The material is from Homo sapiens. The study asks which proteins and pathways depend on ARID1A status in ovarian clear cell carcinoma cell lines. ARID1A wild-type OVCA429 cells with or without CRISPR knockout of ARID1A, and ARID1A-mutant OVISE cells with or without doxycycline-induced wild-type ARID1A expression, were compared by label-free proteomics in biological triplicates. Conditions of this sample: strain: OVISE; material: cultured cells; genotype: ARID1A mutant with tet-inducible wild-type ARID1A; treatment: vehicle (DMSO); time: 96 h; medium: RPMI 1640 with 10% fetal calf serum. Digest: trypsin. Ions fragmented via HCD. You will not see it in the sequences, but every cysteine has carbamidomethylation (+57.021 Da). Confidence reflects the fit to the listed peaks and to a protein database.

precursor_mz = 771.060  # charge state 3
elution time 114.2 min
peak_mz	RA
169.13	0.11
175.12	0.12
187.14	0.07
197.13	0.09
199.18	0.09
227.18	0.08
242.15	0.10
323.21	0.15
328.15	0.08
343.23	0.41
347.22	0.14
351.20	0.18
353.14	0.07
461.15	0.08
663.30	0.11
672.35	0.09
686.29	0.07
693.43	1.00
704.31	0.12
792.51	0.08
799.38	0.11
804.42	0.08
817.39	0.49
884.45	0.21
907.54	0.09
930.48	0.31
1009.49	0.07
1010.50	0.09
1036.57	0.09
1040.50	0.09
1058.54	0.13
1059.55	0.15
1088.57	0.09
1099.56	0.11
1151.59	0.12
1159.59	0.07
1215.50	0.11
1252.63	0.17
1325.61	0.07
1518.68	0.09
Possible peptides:
1. KESEETIIQTDEDVPGPVPVK as its M+1 isotope | fairly high
Modified residues: none; Molecular formula: C100H164N24O38; Theoretical neutral mass: 2309.1638 Da; Backbone bonds with an ion: 9 of 20; Source protein: Receptor-type tyrosine-protein phosphatase kappa (PTPRK, Q15262); Position in protein: 476-496; Neutral mass: 2310.158 Da (M+1 peak)
Identified fragments: 693.43 [y7]; 817.39 [b7]; 343.23 [y3]; 930.48 [b8]; 351.20 [internal VPGP]; 1252.63 [y12]; 347.22 [y7²⁺]; 1058.54 [b9]; 1151.59 [y11]; 704.31 [b6]; 169.13 [internal VP-CO]; 799.38 [b7-H2O]; 242.15 [internal IQ]; 1036.57 [y10]; 1518.68 [b13]; 199.18 [internal II-CO]; 197.13 [internal VP]; 328.15 [b3-NH3]; 792.51 [y8]; 227.18 [internal II]; 461.15 [internal TDED]; 1159.59 [b10]; 686.29 [b6-H2O]